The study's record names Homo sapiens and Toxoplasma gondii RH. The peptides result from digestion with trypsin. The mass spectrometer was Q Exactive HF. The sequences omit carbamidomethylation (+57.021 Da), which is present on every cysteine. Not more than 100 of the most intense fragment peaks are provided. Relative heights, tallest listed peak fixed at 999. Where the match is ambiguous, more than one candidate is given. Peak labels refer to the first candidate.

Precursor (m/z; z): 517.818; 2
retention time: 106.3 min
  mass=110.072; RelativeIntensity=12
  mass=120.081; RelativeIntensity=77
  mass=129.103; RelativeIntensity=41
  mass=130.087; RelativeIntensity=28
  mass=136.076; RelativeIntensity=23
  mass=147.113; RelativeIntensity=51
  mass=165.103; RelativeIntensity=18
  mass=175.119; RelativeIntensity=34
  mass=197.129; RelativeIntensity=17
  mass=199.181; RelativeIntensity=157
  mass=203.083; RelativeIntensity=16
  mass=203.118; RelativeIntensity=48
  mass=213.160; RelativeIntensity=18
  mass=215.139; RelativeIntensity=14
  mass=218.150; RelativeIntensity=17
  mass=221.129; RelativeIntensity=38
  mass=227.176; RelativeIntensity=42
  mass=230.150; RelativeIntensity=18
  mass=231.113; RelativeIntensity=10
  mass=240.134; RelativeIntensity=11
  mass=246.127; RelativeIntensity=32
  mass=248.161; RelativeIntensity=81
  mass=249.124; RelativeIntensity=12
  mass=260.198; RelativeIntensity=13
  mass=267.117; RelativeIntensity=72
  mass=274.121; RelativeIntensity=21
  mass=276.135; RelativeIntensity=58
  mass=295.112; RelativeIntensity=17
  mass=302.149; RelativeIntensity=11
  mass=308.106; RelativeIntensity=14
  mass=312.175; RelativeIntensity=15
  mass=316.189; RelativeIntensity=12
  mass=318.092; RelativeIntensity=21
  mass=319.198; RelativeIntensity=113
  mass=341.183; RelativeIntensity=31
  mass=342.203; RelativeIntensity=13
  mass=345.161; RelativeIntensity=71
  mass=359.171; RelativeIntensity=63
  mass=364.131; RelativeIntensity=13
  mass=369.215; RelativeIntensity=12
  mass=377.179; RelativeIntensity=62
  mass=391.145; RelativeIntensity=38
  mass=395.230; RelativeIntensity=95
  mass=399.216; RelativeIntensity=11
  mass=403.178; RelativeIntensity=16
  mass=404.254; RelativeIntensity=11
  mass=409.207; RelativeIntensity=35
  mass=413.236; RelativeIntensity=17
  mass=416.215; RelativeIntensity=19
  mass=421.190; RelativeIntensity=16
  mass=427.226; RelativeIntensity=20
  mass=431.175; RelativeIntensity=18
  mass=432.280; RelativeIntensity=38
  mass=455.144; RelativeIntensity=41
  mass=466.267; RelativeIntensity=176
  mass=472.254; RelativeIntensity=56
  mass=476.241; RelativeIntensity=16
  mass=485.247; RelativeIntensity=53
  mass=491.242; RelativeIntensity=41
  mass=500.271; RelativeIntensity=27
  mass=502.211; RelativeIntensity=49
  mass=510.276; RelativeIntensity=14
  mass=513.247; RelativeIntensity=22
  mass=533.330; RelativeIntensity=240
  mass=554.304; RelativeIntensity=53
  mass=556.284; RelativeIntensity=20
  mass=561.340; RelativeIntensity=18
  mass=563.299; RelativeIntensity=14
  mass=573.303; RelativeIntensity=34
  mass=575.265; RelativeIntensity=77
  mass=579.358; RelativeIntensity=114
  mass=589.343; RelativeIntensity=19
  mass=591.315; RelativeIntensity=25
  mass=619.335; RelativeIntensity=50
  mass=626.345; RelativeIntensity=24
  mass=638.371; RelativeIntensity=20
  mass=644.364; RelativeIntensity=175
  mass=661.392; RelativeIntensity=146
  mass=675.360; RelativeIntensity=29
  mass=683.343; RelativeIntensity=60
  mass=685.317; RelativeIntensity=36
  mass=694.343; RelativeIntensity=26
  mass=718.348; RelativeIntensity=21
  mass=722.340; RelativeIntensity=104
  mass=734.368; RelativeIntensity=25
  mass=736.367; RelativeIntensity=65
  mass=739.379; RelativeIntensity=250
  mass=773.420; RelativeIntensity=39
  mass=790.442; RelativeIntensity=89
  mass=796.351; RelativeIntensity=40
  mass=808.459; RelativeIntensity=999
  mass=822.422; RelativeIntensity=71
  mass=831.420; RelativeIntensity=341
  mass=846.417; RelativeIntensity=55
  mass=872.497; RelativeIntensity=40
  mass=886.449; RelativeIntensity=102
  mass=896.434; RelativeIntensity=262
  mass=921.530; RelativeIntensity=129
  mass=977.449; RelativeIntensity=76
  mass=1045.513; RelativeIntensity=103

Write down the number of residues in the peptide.
Peptide length = 9 residues.

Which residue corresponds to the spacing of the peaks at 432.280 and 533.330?
Gap 101.050: threonine (T), residue mass 101.048.

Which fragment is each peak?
{"120.081": "imm F", "129.103": "y1-18", "130.087": "y1-17", "147.113": "y1", "199.181": "a2", "218.150": "y2", "227.176": "b2", "316.189": "int. TIT", "319.198": "y3", "432.280": "y4", "533.330": "y5", "644.364": "y6-17", "661.392": "y6", "790.442": "y7-18", "808.459": "y7"}

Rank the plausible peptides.
1. LIFQTITAK (0.99)

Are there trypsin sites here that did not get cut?
Zero missed sites.